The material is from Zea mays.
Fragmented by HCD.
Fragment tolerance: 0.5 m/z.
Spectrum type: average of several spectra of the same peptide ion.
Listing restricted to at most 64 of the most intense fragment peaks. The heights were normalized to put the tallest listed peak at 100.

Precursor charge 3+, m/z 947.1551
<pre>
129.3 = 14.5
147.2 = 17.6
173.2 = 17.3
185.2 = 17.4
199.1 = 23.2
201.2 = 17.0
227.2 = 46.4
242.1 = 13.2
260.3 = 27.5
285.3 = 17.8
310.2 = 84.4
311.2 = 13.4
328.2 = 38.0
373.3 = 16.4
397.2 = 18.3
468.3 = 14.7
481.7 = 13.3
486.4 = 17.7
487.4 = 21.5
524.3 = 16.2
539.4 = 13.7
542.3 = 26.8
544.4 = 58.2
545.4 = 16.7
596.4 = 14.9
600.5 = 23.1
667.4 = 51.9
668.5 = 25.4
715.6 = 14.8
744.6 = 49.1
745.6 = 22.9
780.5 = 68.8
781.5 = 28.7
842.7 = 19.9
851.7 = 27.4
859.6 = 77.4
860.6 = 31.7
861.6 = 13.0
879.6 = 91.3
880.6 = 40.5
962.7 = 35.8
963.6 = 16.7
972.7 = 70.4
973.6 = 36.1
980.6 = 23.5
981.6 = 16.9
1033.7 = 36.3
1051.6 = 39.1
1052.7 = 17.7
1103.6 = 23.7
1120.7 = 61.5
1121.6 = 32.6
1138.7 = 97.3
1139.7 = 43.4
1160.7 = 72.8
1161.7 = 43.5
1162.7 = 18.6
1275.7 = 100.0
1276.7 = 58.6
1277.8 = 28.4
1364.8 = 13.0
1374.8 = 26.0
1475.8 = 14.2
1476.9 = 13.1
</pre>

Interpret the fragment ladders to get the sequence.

Precursor m/z 947.1551 at 3+ works out to 2838.443 Da neutral mass.

Take water plus a proton (19.018) as the start and read the y series from the C-terminus:
y1 147.2: +128.2 = K/Q
y2 260.3: +113.1 = L/I
y3 373.3: +113.0 = L/I
y4 487.4: +114.1 = N
y5 544.4: +57.0 = G
y7 744.6: +200.2 = possibly A + E, or C + P, or L/I + S, or T + V
y8 859.6: +115.0 = D
y9 972.7: +113.1 = L/I
y10 1103.6: +130.9 = M
y11 1160.7: +57.1 = G
y12 1275.7: +115.0 = D
y13 1374.8: +99.1 = V
y14 1475.8: +101.0 = T
From the final y ion to the full peptide (MH+): 1363.7 = a gap (residues unknown)

Beginning at a proton (1.007), read the b ions from the N-terminus:
b ion 539.4: +538.4 = a gap (residues unknown)
b ion 596.4: +57.0 = G
b ion 667.4: +71.0 = A
b ion 780.5: +113.1 = L/I
b ion 879.6: +99.1 = V
b ion 980.6: +101.0 = T
b ion 1051.6: +71.0 = A
b ion 1138.7: +87.1 = S
b ion 1364.8: +226.1 = possibly E + P, or L/I + L/I

Combined: <538.4>GALVTAS<226.1>TVDGMLD<200.2>GNLL(K/Q). These steps give only the mass of each gap. Any L could be I.

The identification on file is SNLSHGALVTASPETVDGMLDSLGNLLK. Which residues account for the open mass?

538.4: SNLSH, 538.250 by calculation
226.1: PE, 226.095 by calculation
200.2: SL, 200.116 by calculation
The peptide's calculated mass is 2838.443 Da.

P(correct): 0.99
Explained peaks: 147.2: y1, 260.3: y2, 373.3: y3, 487.4: y4, 544.4: y5, 744.6: y7, 859.6: y8, 972.7: y9, 1103.6: y10, 1160.7: y11, 1275.7: y12, 1374.8: y13, 1475.8: y14, 851.7: y16^2+, 539.4: b5, 596.4: b6, 667.4: b7, 780.5: b8, 879.6: b9, 980.6: b10, 1051.6: b11, 1138.7: b12, 1364.8: b14, 185.2: b2-NH3, 1120.7: b12-H2O, 545.4: y5 isotope, 668.5: b7 isotope, 745.6: y7 isotope, 781.5: b8 isotope, 860.6: y8 isotope, 880.6: b9 isotope, 973.6: y9 isotope, 981.6: b10 isotope, 1052.7: b11 isotope, 1121.6: b12-H2O isotope, 1139.7: b12 isotope, 1161.7: y11 isotope, 1276.7: y12 isotope, 1476.9: y14 isotope